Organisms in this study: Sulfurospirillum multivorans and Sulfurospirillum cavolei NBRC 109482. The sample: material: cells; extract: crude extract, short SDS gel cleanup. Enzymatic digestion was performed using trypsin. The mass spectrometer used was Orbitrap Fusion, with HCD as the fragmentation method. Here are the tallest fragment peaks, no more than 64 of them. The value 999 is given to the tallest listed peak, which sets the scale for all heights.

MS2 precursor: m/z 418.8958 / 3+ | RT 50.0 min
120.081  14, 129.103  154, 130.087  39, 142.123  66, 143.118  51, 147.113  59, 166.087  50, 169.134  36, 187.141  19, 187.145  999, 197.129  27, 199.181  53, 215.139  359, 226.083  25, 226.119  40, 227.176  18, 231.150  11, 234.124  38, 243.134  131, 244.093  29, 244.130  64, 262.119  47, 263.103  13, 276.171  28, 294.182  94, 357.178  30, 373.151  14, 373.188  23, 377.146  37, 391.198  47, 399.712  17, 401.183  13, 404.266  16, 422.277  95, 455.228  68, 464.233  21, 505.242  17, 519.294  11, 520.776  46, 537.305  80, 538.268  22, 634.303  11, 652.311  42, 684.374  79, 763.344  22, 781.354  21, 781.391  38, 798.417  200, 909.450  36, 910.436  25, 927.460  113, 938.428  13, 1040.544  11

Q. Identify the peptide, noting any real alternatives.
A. TILENFDKFK
Assignment confidence: confident, 99%

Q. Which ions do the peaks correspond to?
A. 120.08 = immonium F, 129.10 = y1-H2O, 130.09 = y1-NH3, 147.11 = y1, 187.15 = a2, 197.13 = b2-H2O, 199.18 = internal-IL-CO, 215.14 = b2, 226.08 = internal-EN-H2O, 227.18 = internal-IL, 234.12 = internal-NF-CO, 243.13 = internal-LE, 244.09 = internal-EN, 244.13 = internal-DK, 262.12 = internal-NF, 263.10 = internal-FD, 276.17 = y2-H2O, 294.18 = y2, 357.18 = internal-LEN, 377.15 = internal-NFD, 391.20 = y6-NH3 2+, 399.71 = y6 2+, 404.27 = y3-H2O, 422.28 = y3, 455.23 = y7-H2O 2+, 464.23 = y7 2+, 505.24 = internal-NFDK, 519.29 = y4-H2O, 520.78 = y8 2+, 537.31 = y4, 538.27 = internal-FDKF, 684.37 = y5, 781.39 = y6-NH3, 798.42 = y6, 909.45 = y7-H2O, 910.44 = y7-NH3, 927.46 = y7, 1040.54 = y8

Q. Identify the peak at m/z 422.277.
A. You are looking at y3 at m/z 422.277, which corresponds to the last 3 residues (KFK), charge 1+.

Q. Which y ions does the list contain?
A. y1, y2, y3, y4, y5, y6, y7 and y8.

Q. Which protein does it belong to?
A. TRAP transporter solute receptor, TAXI family (SMUL_0406, A0AA86DX76, Sulfurospirillum multivorans), residues 271 to 280.

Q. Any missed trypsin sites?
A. 1 (after K8).